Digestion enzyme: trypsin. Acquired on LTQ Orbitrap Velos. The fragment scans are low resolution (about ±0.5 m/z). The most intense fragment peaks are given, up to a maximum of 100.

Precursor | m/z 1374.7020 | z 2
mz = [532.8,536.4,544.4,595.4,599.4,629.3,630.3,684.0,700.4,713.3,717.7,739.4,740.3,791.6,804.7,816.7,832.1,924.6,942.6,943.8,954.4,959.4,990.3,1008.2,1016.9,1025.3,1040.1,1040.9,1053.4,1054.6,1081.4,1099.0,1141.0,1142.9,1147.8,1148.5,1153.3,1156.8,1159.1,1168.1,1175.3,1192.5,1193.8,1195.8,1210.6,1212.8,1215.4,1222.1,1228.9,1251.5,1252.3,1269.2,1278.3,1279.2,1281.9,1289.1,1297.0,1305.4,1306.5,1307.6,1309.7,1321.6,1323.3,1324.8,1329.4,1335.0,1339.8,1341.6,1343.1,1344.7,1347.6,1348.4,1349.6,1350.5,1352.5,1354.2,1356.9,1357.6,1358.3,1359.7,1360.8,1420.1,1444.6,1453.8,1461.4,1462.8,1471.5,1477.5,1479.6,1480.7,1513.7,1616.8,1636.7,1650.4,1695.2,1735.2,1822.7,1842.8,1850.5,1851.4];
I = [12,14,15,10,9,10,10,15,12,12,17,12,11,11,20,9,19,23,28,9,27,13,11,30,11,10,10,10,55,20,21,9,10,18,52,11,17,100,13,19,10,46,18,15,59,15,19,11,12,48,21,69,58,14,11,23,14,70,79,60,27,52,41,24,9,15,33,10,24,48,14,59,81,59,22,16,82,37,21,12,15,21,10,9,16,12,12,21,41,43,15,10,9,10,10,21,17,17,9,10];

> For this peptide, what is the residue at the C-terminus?
R, that is, arginine.

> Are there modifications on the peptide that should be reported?
No, none.

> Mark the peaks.
1156.8 -> y21^2 | 1306.5 -> y24^2 | 1269.2 -> b12 or y11 | 1053.4 -> b10 | 1251.5 -> b12-18 or y11-18 | 1479.6 -> y13 or b14 | 954.4 -> b9 | 1081.4 -> y9-17 | 1054.6 -> b10+i | 1461.4 -> b14-18 | 1025.3 -> a10 | 1650.4 -> b16

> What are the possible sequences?
HGLEVSEMAVSELPGNPNAVWTVRR
How sure: 0.99
Not ruled out: nothing close

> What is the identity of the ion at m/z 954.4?
Ion: b9. m/z: 954.4. Corresponds to the first 9 residues (HGLEVSEMA), charge 1+.